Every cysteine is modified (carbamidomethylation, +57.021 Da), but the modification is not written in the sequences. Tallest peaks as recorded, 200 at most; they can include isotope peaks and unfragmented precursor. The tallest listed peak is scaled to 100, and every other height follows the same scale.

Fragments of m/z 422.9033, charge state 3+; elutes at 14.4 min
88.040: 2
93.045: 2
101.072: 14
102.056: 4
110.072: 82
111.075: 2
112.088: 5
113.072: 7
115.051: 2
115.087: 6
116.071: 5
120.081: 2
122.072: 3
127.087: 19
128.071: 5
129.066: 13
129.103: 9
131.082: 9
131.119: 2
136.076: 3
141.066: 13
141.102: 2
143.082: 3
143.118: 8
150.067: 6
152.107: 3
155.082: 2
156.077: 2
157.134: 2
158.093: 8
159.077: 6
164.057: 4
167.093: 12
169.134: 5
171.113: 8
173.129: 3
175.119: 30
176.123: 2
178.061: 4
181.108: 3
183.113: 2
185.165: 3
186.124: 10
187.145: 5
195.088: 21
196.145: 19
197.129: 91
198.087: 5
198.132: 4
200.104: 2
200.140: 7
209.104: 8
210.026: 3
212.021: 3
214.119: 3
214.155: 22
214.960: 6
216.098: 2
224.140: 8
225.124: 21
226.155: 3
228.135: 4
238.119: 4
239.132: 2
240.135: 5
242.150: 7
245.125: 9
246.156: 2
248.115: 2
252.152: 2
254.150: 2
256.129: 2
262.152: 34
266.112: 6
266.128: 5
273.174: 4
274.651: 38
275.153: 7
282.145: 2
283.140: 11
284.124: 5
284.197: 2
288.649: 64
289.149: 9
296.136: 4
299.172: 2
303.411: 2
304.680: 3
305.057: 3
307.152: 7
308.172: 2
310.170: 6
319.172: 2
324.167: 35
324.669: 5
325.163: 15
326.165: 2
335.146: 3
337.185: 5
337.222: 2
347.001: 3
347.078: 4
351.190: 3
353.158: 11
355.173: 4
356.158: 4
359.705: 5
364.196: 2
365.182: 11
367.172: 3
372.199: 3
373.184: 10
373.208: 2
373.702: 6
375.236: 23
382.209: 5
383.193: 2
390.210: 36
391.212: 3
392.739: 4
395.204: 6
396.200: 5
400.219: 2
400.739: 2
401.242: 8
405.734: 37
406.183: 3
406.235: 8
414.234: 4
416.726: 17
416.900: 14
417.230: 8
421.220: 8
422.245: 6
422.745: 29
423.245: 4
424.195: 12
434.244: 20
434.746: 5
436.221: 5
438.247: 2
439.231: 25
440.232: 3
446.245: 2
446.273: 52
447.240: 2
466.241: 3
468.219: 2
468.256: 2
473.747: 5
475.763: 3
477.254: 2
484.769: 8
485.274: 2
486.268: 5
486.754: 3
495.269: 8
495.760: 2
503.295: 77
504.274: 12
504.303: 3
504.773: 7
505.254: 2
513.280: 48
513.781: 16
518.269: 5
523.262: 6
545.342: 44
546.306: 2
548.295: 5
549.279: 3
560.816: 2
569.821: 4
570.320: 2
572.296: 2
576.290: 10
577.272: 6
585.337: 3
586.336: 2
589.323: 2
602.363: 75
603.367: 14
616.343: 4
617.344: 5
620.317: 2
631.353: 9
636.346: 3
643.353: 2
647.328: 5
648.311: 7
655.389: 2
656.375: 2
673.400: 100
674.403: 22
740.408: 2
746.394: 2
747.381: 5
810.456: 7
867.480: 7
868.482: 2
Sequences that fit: {"QLGTGHAVLQSR": "99%"}
Elemental formula: C53H91N19O17
Precursor mass error: +3.2 ppm
Source protein: Bifunctional protein GlmU (glmU, A0A0S4KVV4)
Residues: 98-109
Order not shown by the fragments: none
Explained peaks:
a1 101.07
Imm-H 110.07
Imm-H iso1 111.08
Imm-R-NH3 112.09
internal GT-CO 131.08
internal GT-H2O 141.07
internal LG-CO 143.12
y1-NH3 158.09
internal GT 159.08
internal GH-CO 167.09
internal LG 171.11
y1 175.12
y1 iso1 176.12
internal HA-CO 181.11
internal GH 195.09
internal QS-H2O 198.09
internal HA 209.10
a2 214.16
internal QS 216.10
b2-H2O 224.14
b2-NH3 225.12
b2 242.15
y2-NH3 245.13
y4^2+ 252.15
y2 262.15
internal GHA 266.13
b3-NH3 282.15
internal AVL 284.20
b6-H2O^2+ 288.65
b6-H2O^2+ iso1 289.15
internal TGH 296.14
b3 299.17
internal HAV 308.17
b7-H2O^2+ 324.17
b7-H2O^2+ iso1 324.67
internal GTGH 353.16
internal TGHA 367.17
y3-H2O 372.20
y3-NH3 373.18
b8-H2O^2+ 373.70
b4-H2O 382.21
b4-NH3 383.19
y3 390.21
y3 iso1 391.21
b4 400.22
y7^2+ 405.73
y7^2+ iso1 406.24
parent-H2O^3+ 416.90
parent-H2O^3+ iso1 417.23
y8^2+ 434.24
y8^2+ iso1 434.75
b5-H2O 439.23
b5-H2O iso1 440.23
y9-H2O^2+ 475.76
y9^2+ 484.77
y9^2+ iso1 485.27
y4-NH3 486.27
y4 503.30
y10-H2O^2+ 504.27
y10-H2O^2+ iso1 504.77
y10^2+ 513.28
y10^2+ iso1 513.78
y11-H2O^2+ 560.82
y11^2+ 569.82
y11^2+ iso1 570.32
b6-H2O 576.29
b6-NH3 577.27
y5-NH3 585.34
y5-NH3 iso1 586.34
y5 602.36
y5 iso1 603.37
b7-H2O 647.33
b7-NH3 648.31
y6-H2O 655.39
y6-NH3 656.38
y6 673.40
y6 iso1 674.40
b8-H2O 746.39
b8-NH3 747.38
y7 810.46
y8 867.48
y8 iso1 868.48

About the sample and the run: In terms of species, the sample is from Candidatus Nitrospira inopinata. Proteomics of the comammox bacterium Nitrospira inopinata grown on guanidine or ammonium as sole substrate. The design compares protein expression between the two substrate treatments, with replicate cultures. Digestion was done with trypsin. Recorded with HCD fragmentation (instrument: Q Exactive HF).